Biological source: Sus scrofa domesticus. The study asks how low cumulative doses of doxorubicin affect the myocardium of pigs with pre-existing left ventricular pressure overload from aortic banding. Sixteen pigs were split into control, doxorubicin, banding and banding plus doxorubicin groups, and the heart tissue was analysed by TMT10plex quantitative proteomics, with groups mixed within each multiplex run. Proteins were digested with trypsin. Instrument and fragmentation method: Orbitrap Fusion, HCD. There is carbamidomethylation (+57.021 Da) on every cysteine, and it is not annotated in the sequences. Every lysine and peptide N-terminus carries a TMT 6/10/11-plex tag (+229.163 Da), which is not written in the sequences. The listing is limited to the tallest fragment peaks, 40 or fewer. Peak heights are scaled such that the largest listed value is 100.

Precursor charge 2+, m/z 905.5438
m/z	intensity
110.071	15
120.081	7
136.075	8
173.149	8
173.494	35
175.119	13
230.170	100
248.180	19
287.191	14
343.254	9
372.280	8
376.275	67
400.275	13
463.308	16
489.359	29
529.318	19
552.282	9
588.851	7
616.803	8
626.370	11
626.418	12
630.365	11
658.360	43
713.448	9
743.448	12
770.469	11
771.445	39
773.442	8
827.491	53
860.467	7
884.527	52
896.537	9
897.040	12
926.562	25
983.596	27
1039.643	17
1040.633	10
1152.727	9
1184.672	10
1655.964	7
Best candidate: GLEELLVGGSHLK
Reliability: high, 99%
Theoretical neutral mass: 1809.0766 Da | Bonds covered: 12 of 12 | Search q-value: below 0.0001 | Observed mass: 1809.073 Da | Residues whose order the peaks leave open: none
Identified fragments:
110.071	15	imm. H
120.081	7	unknown
136.075	8	unknown
173.149	8	unknown
173.494	35	unknown
175.119	13	unknown
230.170	100	tag ion
248.180	19	unknown
287.191	14	b(1)+
343.254	9	unknown
372.280	8	a(2)+
376.275	67	y(1)+
400.275	13	b(2)+
463.308	16	unknown
489.359	29	y(2)+
529.318	19	b(3)+
552.282	9	unknown
588.851	7	unknown
616.803	8	unknown
626.370	11	unknown
626.418	12	y(3)+
630.365	11	a(4)+
658.360	43	b(4)+
713.448	9	y(4)+
743.448	12	a(5)+
770.469	11	y(5)+
771.445	39	b(5)+
773.442	8	unknown
827.491	53	y(6)+
860.467	7	unknown
884.527	52	b(6)+
896.537	9	p-H2O++
897.040	12	p-H2O++ isotope
926.562	25	y(7)+
983.596	27	b(7)+
1039.643	17	y(8)+
1040.633	10	unknown
1152.727	9	y(9)+
1184.672	10	b(10)+
1655.964	7	unknown